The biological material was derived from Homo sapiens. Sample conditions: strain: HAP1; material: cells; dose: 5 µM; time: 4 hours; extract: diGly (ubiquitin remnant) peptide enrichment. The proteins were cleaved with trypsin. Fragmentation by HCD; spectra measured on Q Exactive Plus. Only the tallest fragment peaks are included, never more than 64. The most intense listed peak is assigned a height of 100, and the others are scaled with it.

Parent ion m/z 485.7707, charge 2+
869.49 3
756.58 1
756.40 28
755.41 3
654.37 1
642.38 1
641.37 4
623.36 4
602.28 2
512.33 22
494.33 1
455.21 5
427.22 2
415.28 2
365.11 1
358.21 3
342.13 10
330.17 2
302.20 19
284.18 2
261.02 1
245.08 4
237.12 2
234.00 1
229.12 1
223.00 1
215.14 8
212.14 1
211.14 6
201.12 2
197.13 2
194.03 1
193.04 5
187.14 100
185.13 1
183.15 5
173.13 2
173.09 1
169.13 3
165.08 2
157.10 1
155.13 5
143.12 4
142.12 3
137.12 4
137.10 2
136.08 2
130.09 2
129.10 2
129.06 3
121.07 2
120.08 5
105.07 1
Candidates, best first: {"TIDEPIFK(+8.01)": "99%"}
PTMs: a heavy SILAC label on K8; Formula: C39[13C]6H71N7[15N]2O14; Mass error: +0.6 ppm; Matched intensity: 80%; Backbone bonds with an ion: 7 of 7; Protein match: Pseudouridylate synthase PUS7L (PUS7L, Q9H0K6); Location: 49-56; Measured neutral mass: 969.527 Da; Residues whose order the peaks leave open: none
Annotated peaks:
m/z 120.08: immonium F
m/z 137.12: y1-H2O
m/z 155.13: y1
m/z 183.15: internal PI-CO
m/z 187.14: a2
m/z 197.13: b2-H2O
m/z 201.12: internal ID-CO
m/z 211.14: internal PI
m/z 215.14: b2
m/z 229.12: internal ID
m/z 245.08: internal DE
m/z 284.18: y2-H2O
m/z 302.20: y2
m/z 330.17: b3
m/z 342.13: internal DEP
m/z 358.21: internal PIF
m/z 415.28: y3
m/z 455.21: internal IDEP
m/z 512.33: y4
m/z 623.36: y5-H2O
m/z 756.40: y6
m/z 869.49: y7